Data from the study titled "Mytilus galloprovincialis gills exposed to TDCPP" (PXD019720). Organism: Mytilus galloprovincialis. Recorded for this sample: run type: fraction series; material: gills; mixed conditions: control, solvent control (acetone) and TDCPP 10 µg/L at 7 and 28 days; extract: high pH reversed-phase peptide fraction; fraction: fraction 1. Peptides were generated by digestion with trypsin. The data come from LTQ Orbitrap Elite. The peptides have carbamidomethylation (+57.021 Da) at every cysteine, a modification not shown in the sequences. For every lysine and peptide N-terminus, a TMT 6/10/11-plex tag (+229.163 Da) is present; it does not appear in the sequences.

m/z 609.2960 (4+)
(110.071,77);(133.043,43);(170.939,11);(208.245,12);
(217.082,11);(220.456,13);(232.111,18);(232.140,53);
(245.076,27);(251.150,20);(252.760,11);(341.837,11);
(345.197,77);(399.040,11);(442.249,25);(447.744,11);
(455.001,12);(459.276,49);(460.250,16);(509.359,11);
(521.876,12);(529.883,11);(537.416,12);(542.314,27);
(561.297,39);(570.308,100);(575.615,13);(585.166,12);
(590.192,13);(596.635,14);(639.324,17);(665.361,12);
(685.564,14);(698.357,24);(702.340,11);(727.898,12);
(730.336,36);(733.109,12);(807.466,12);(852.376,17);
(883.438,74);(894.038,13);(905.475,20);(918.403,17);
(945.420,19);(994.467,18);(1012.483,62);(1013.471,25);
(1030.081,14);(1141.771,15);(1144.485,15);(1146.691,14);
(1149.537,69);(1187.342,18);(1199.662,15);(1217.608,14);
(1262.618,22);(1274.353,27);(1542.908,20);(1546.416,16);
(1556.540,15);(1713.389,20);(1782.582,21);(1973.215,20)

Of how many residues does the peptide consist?
The peptide is 19 residues long.

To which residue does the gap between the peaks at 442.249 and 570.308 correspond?
Observed 128.059, residue mass 128.059, matched to glutamine (Q).

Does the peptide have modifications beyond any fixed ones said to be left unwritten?
No.

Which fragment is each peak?
232.140 -> y2 | 460.250 -> y4 | 561.297 -> y5 | 698.357 -> y6 | 883.438 -> y8 | 1012.483 -> y9 | 1149.537 -> y10 | 1262.618 -> y11 | 345.197 -> b1 | 442.249 -> b2 | 570.308 -> b3 | 730.336 -> b4 | 994.467 -> y9-18 | 542.314 -> a3 | 702.340 -> a4 | 217.082 -> DE-28 internal | 245.076 -> DE internal | 251.150 -> LH internal | 110.071 -> Imm-H | 133.043 -> Imm-C(cam)

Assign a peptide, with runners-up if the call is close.
DPQCVDEVLHEGQHTIDGR
Conf.: 99%
Other possibilities: nothing close

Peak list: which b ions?
b1, b2, b3 and b4.

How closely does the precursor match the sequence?
A theoretical m/z of 609.2959 puts the error at +0.1 ppm.

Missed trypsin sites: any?
Zero missed sites.